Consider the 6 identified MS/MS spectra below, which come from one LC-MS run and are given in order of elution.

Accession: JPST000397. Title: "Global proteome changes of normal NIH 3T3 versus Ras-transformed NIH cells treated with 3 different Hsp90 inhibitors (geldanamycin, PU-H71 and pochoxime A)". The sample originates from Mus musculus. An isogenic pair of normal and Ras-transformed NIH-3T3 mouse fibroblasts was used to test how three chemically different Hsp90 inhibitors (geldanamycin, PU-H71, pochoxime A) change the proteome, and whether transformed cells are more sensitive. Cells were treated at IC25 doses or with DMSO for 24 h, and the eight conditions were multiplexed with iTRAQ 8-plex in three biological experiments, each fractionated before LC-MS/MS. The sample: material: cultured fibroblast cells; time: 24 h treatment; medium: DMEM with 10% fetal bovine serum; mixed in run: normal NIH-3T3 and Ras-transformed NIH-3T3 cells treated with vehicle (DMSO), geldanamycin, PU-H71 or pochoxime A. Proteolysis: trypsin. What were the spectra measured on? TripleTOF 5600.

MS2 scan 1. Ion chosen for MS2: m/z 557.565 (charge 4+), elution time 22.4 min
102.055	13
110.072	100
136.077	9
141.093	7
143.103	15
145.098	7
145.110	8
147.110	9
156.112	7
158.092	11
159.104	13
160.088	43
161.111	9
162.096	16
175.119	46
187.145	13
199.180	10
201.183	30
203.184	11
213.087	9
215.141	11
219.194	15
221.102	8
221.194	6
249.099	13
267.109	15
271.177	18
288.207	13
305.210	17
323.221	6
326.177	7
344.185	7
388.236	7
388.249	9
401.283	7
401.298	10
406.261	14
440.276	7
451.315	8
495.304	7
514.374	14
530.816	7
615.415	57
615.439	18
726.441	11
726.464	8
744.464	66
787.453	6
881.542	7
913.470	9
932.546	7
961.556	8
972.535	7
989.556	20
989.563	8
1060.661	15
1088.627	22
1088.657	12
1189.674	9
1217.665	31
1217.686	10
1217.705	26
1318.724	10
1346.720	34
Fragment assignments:
102.055  Imm-E
110.072  Imm-H
158.092  y1-NH3
175.119  y1
249.099  internal-EH-H2O
267.109  internal-EH
271.177  y2-NH3
288.207  y2
401.283  y3
406.261  b1
514.374  y4
615.415  y5
726.441  y6-H2O
744.464  y6
787.453  b4-NH3
932.546  b5
972.535  b6-NH3
989.563  b6
1088.627  b7
1217.686  b8
1318.724  a9
1346.720  b9
Best match: (+304.21)-TLREQGVEEHETLLLR - 0.99
PTMs: an iTRAQ 8-plex tag on the N-terminus; Formula: C89[13C]7H163N28[15N]O31; Calculated monoisotopic mass: 2226.2275 Da; Bond coverage: 12 of 15

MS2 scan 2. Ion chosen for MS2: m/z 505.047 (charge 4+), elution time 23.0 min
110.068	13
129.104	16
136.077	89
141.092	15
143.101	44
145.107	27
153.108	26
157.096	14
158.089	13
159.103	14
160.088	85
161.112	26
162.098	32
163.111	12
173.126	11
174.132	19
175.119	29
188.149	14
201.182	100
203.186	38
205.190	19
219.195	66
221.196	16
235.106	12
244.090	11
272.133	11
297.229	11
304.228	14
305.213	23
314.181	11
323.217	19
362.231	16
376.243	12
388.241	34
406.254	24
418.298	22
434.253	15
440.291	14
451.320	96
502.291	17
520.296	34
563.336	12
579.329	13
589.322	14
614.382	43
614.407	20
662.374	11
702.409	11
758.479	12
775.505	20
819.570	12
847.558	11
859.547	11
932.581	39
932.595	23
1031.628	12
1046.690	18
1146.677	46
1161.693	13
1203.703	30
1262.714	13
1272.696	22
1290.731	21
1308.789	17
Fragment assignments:
136.077  Imm-Y
305.213  cleaved tag
418.298  b1
451.320  y1
614.382  y2
702.409  b11++
758.479  b4-H2O
932.581  b6
1146.677  b8
1203.703  b9
1290.731  b10
Best match: (+304.21)-LRTTVGVDGSLYK(+304.21) - 0.90
PTMs: an iTRAQ 8-plex tag on the N-terminus and an iTRAQ 8-plex tag on K13; Formula: C76[13C]14H153N23[15N]2O26; Calculated monoisotopic mass: 2016.1829 Da; Bond coverage: 7 of 12

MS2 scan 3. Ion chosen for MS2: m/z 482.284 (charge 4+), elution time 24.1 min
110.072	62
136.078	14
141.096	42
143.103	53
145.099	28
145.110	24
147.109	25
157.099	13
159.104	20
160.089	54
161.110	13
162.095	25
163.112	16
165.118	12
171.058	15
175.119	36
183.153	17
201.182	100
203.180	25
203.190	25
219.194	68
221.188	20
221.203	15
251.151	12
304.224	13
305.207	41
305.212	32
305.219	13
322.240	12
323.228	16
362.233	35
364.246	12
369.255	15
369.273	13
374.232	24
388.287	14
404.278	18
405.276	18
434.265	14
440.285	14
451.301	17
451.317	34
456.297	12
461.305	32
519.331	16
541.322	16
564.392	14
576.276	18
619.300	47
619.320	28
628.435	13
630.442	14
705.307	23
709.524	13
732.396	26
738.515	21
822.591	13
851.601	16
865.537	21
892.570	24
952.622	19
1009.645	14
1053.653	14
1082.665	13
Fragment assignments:
175.119  y1
305.212  cleaved tag
362.233  b1
405.276  a2
541.322  b5++
619.300  y5
732.396  y6
952.622  b4
Best match: (+304.21)-GASK(+304.21)EILSEVER - 0.90
PTMs: an iTRAQ 8-plex tag on the N-terminus and an iTRAQ 8-plex tag on K4; Formula: C69[13C]14H144N22[15N]2O27; Calculated monoisotopic mass: 1925.1043 Da; Bond coverage: 6 of 11

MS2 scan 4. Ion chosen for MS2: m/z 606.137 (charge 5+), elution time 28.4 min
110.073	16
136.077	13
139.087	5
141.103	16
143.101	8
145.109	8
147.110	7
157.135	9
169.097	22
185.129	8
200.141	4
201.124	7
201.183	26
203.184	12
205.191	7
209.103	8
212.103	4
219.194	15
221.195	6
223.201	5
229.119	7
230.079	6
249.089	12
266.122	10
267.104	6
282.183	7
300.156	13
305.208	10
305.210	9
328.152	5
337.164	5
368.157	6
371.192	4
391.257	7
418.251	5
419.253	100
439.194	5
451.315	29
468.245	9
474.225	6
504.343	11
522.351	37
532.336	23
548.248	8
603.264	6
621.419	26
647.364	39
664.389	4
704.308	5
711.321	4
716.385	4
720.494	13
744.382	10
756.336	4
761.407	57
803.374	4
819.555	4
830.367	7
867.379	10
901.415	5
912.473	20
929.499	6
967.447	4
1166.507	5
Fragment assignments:
110.073  Imm-H
136.077  Imm-Y
141.103  internal-PA-CO
169.097  internal-PA
185.129  internal-AI
201.124  internal-ID-CO
209.103  internal-HA
212.103  internal-NP
229.119  internal-ID
266.122  internal-HQ
300.156  internal-IAD
305.210  cleaved tag
368.157  internal-TEH
371.192  internal-AIAD
391.257  a1
419.253  b1
439.194  internal-TEHA
451.315  y1
468.245  internal-PAIAD
504.343  a2
522.351  y2
532.336  b2
621.419  y3
647.364  b3
720.494  y4
744.382  b4-NH3
761.407  b4
819.555  y5
912.473  b6-NH3
929.499  b6
Best match: (+304.21)-NIDNPAIADIYTEHAHQVVVAK(+304.21) - 0.90
PTMs: an iTRAQ 8-plex tag on the N-terminus and an iTRAQ 8-plex tag on K22; Formula: C121[13C]14H216N36[15N]2O40; Calculated monoisotopic mass: 3025.6446 Da; Bond coverage: 10 of 21

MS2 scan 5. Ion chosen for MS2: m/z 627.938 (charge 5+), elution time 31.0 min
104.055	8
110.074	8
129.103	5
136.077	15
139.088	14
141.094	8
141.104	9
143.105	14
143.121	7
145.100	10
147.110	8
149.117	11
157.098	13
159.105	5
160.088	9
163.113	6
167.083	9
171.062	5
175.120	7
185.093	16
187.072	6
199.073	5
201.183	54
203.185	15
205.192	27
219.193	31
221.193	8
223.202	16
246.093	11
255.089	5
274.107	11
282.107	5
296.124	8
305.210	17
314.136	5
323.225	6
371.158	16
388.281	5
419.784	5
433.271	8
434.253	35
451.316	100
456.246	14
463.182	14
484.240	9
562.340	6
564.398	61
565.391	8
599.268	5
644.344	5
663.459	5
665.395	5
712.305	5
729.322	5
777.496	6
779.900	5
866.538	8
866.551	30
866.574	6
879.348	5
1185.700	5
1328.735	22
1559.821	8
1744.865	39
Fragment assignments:
104.055  Imm-M
136.077  Imm-Y
305.210  cleaved tag
434.253  b1
451.316  y1
463.182  internal-PSYD
484.240  internal-PSEGL
564.398  y2
663.459  y3
777.496  y4
779.900  b8++
866.551  b2
1328.735  b6
1559.821  y12-H2O
1744.865  b10
Best match: (+304.21)-EK(+304.21)PSYDTEADPSEGLMNVLK(+304.21) - 0.90
PTMs: an iTRAQ 8-plex tag on the N-terminus, an iTRAQ 8-plex tag on K2 and an iTRAQ 8-plex tag on K20; Formula: C116[13C]21H223N32[15N]3O45S; Calculated monoisotopic mass: 3134.6574 Da; Bond coverage: 9 of 19

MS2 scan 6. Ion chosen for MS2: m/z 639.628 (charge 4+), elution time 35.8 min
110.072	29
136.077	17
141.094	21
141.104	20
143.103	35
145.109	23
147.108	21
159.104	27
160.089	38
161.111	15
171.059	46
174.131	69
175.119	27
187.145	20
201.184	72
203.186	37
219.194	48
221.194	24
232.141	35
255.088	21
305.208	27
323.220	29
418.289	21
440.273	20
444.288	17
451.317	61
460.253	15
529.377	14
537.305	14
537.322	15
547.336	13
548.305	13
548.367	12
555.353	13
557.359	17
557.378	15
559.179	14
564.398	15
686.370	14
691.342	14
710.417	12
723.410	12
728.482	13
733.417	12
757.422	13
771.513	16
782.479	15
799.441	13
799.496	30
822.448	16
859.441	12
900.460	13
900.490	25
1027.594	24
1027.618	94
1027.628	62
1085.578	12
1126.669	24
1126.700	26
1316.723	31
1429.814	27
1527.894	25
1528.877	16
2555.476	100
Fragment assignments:
175.119  y1
232.141  y2
460.253  y4
557.378  b2-NH3
686.370  y6-NH3
728.482  b4
771.513  a5
782.479  b5-NH3
799.441  y7-NH3
799.496  b5
822.448  y15++
900.490  y8-NH3
1027.618  b7
1126.700  b8
1316.723  y12
1429.814  y13
1528.877  y14
Best match: (+304.21)-RLPGAIDVIGQTITISRVEGR - 0.90
PTMs: an iTRAQ 8-plex tag on the N-terminus; Formula: C104[13C]7H195N34[15N]O33; Calculated monoisotopic mass: 2554.4862 Da; Bond coverage: 9 of 20